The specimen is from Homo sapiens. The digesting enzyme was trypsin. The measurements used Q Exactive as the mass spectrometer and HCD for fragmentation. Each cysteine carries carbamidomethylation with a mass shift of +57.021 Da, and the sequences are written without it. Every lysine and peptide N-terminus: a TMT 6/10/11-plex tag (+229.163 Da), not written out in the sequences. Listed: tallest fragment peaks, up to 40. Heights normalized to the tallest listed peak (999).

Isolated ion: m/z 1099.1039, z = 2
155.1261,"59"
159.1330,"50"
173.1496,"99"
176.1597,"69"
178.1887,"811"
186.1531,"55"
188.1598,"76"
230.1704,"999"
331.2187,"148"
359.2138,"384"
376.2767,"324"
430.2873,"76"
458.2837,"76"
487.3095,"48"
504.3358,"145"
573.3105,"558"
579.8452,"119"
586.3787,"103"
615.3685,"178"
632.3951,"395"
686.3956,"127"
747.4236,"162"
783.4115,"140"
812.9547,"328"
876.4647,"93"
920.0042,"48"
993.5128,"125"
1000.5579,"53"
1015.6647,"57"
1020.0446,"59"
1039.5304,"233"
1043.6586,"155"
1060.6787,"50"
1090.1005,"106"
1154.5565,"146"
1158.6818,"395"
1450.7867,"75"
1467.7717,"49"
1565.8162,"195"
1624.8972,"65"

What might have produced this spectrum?
EVDLKDYEDQQK
Reliability: near certain
Close rivals: nothing close

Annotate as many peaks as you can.
230.1704 tag ion
573.3105 b3
632.3951 y3
1158.6818 b6
359.2138 b1
812.9547 y9^2
376.2767 y1
1039.5304 y6
1565.8162 b9
615.3685 y3-17
747.4236 y4
1043.6586 b5
331.2187 a1
1154.5565 y7
504.3358 y2
783.4115 b9^2
686.3956 b4
579.8452 b6^2
1090.1005 p-18^2
586.3787 internal DLK
876.4647 y5
430.2873 a2
458.2837 b2
1450.7867 b8
1624.8972 y9
1015.6647 a5
487.3095 y2-17
920.0042 y11^2

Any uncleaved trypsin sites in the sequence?
1 altogether: after K5.

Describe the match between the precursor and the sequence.
Calculated m/z: 1099.1014; error: +2.3 ppm.

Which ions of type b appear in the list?
b1, b2, b3, b4, b5, b6, b8 and b9.